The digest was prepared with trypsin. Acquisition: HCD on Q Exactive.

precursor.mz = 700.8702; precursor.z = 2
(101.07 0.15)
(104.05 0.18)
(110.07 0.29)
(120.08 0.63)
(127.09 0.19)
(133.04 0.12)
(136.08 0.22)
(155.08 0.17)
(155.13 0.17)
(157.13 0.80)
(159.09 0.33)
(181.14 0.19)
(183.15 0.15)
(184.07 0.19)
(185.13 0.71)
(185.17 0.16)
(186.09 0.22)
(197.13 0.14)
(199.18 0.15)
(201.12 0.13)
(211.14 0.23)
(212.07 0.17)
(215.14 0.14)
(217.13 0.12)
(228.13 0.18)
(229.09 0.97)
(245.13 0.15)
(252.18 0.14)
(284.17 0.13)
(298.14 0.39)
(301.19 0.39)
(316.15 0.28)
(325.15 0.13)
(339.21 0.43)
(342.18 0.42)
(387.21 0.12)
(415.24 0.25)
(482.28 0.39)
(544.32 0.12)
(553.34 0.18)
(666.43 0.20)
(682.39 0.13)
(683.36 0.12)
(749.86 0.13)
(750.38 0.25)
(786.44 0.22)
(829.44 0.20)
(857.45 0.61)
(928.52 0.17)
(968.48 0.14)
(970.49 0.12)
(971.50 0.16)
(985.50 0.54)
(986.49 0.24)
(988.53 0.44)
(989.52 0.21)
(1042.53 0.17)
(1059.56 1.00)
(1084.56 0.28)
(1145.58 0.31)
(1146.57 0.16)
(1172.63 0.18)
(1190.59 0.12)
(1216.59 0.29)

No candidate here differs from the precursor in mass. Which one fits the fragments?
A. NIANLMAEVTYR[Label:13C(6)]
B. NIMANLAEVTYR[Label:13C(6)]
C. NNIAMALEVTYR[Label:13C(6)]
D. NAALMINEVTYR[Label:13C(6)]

(C)

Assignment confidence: 99%
Marked peaks: immonium M = 104.05; immonium Y = 136.08; y1 = 181.14; b2-NH3 = 212.07; b2 = 229.09; b3-NH3 = 325.15; b3 = 342.18; int(IAMA) = 387.21; y4 = 544.32; y6 = 786.44; y8-NH3 = 971.50; y8 = 988.53; y9-NH3 = 1042.53; y9 = 1059.56